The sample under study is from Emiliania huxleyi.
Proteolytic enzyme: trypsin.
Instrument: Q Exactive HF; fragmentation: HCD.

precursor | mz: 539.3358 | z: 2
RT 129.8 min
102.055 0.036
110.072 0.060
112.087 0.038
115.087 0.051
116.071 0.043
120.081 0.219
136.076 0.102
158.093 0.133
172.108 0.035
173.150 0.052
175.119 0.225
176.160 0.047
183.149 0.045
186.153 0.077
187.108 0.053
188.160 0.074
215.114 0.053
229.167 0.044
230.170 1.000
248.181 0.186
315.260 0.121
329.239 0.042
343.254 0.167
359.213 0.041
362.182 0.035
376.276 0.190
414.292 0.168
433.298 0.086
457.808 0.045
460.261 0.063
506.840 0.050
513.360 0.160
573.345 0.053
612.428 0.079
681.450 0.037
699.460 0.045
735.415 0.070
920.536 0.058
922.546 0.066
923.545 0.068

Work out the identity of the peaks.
[(175.119, "y1"), (735.415, "y7"), (343.254, "b1"), (414.292, "b2"), (513.360, "b3"), (612.428, "b4"), (699.460, "b5"), (158.093, "y1-NH3"), (215.114, "y2-NH3"), (362.182, "y3-NH3"), (681.450, "b5-H2O"), (315.260, "a1"), (112.087, "imm. R-NH3"), (120.081, "imm. F"), (230.170, "intact tag")]

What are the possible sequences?
(tmt)-IAVVSFGR (0.99)

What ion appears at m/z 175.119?
The identity of the m/z 175.119 peak is y1: the last residue (R), charge 1+.

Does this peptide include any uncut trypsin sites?
No missed sites.